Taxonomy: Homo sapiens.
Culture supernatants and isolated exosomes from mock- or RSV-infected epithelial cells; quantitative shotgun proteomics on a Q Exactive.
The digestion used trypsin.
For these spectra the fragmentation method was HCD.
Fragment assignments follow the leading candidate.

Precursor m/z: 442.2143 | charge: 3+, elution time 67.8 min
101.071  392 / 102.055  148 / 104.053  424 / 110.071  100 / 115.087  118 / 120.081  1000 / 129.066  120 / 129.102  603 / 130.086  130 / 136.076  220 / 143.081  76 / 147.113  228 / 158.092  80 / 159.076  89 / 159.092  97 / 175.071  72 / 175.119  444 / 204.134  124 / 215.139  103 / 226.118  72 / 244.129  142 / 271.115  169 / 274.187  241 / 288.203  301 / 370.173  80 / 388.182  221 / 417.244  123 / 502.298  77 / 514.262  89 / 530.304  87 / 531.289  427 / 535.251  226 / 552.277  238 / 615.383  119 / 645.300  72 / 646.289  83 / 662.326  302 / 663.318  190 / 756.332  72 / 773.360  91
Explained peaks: 101.07 [imm(Q)], 104.05 [imm(M)], 120.08 [imm(F)], 158.09 [y1-NH3], 175.12 [y1], 226.12 [b2-H2O], 244.13 [b2], 288.20 [y2], 370.17 [b4-H2O], 388.18 [b4], 417.24 [y3], 514.26 [y4-NH3], 531.29 [y4], 535.25 [b5], 645.30 [b6-H2O], 646.29 [b6-NH3], 662.33 [y5], 773.36 [y6-NH3]
Match: KDSGFQMNQ[Deamidated]LR
Confidence in the match: 98%
PTMs: deamidation on Q9 | Intensity explained: 57% | Bond coverage: 8 of 10 | Taxon: Homo sapiens | Measured neutral mass: 1323.621 Da